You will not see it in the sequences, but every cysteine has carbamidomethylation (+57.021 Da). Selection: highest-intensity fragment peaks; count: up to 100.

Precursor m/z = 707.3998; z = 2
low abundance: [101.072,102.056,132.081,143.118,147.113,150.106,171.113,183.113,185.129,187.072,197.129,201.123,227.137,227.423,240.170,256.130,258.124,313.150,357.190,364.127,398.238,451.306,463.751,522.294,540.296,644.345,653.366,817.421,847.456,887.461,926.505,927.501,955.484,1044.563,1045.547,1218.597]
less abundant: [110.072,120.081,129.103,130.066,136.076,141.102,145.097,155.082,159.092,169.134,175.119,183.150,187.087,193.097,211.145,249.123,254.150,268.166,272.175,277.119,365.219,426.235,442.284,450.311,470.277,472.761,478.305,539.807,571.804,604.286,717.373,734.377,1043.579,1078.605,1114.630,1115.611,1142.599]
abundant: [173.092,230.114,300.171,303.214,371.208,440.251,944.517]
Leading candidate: LWAVPIGTASDKR (prob. 99%)
Error: +5.3 ppm | Explained intensity: 64% | Protein match: Pyrrolo-quinoline quinone (Pden_2426, A1B4R9) | Position in protein: 89-101 | Protein's organism: Paracoccus denitrificans | Neutral mass: 1412.785 Da
Annotated peaks: 175.119 = y1+ +R; 303.214 = y2+ +K; 734.377 = y7+; 847.456 = y8+ +I; 944.517 = y9+ +P; 472.761 = y9++; 1043.579 = y10+ +V; 522.294 = y10++; 1114.630 = y11+ +A; 300.171 = b2+ +LW; 371.208 = b3+ +A; 470.277 = b4+ +V; 926.505 = y9-H2O+; 927.501 = y9-NH3+; 463.751 = y9-H2O++; 272.175 = a2+; 442.284 = a4+; 143.118 = int(AV-CO); 169.134 = int(VP-CO); 171.113 = int(AV); 183.150 = int(PI-CO); 197.129 = int(VP); 211.145 = int(PI); 230.114 = int(GTA); 258.124 = int(WA); 268.166 = int(AVP); 357.190 = int(WAV); 440.251 = int(PIGTA); 159.092 = immonium W
Apparently also in the isolation window: TAVPGTGIIAGGPM[Oxidation]R/2 at m/z 707.38, with 173.092 = b2+; 426.235 = b5+; 604.286 = y6+; 717.373 = y7+; 1045.547 = y11+; 1142.599 = y12+

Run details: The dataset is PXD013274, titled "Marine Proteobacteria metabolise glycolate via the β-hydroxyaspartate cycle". Sample species: Paracoccus denitrificans PD1222. The study asks how marine Proteobacteria assimilate glyoxylate derived from glycolate, and proposes the β-hydroxyaspartate cycle. The proteome of Paracoccus denitrificans grown on glycolate was compared with growth on succinate, with four replicate cultures per carbon source. The protease here was trypsin. Source instrument: Q Exactive.